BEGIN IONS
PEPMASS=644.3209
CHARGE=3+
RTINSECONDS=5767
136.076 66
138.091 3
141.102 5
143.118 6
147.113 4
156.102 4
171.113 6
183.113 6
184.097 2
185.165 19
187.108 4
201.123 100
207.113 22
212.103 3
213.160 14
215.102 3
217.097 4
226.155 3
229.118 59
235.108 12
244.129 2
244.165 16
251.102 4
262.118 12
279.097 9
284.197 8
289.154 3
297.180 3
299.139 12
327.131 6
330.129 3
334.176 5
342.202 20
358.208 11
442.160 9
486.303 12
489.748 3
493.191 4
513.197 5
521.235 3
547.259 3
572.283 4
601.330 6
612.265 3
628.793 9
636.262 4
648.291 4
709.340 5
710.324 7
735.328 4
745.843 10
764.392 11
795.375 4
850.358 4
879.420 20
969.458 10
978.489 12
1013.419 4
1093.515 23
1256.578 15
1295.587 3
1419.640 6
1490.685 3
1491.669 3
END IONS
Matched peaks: y1 +K (147.113), y2 +P (244.165), y3 +N (358.208), y4 +K (486.303), y5 +D (601.330), y6 +Y (764.392), y7 +D (879.420), y8 +V (978.489), y8++ (489.748), y9 +D (1093.515), y9++ (547.259), y10 +Y (1256.578), y10++ (628.793), y11 +Y (1419.640), y11++ (710.324), y12 +A (1490.685), y12++ (745.843), y13++ +V (795.375), b2 +DL (229.118), b3 +L (342.202), y2-H2O (226.155), a2 (201.123), VA-CO internal (143.118), VA internal (171.113), LV-CO internal (185.165), DV-CO internal (187.108), AY-CO internal (207.113), NP internal (212.103), LV internal (213.160), DV internal (215.102), AY internal (235.108), DK internal (244.129), YD-CO internal (251.102), YD internal (279.097), LVA internal (284.197), YY-CO internal (299.139), YY internal (327.131), DVD internal (330.129), VAY internal (334.176), YYD internal (442.160), YDVD internal (493.191), AYYD internal (513.197), YDKN internal (521.235), imm Y (136.076)
Top candidate: DLLVAYYDVDYDKNPK
Reliability: 0.99
Elemental formula: C89H131N19O29
Monoisotopic mass: 1929.9360 Da
Precursor error: +2.5 ppm
Matched intensity: 87%
Neutral mass: 1929.941 Da
Residues whose order the peaks leave open: D1-L2
Probable co-eluting peptide: FNFLNPNDPYHAYYR (3+, m/z 644.30): b2 (262.118), y4 (572.283), y5 (709.340), y7 (969.458), y10 (1295.587)

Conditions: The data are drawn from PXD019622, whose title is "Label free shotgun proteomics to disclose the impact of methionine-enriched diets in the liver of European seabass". Organism of origin: Dicentrarchus labrax. Proteolysis: trypsin. The mass spectrometer used for acquisition was Q Exactive.